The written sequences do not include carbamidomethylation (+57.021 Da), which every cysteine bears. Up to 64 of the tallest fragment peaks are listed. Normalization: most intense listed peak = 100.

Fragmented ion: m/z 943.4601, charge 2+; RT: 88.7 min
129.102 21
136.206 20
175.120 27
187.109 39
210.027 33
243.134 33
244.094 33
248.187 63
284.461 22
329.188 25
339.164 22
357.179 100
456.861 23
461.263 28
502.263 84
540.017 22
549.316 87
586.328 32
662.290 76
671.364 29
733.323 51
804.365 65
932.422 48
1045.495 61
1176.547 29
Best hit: LENINQELQAACPTER
P(correct): 99%
Mods: only the fixed ones | Elemental formula: C77H128N24O29S | Error: +3.0 ppm | Explained intensity: 58% | Cleavages seen: 9 of 15 | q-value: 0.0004 | Organism: Marchantia polymorpha | Neutral mass: 1884.906 Da | Order taken from the database: L1-E2, I4-E7, P13-E15
Assignments: 175.12 is y1, 502.26 is y4, 662.29 is y5, 733.32 is y6, 804.37 is y7, 932.42 is y8, 1045.50 is y9, 243.13 is b2, 357.18 is b3, 339.16 is b3-18, 329.19 is a3, 244.09 is EN internal

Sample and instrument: The sample comes from Marchantia polymorpha. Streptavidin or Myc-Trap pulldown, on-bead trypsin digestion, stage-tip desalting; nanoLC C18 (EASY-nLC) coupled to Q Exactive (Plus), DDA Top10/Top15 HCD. Digestion was done with trypsin. Precursors were fragmented using HCD; instrument: Q Exactive.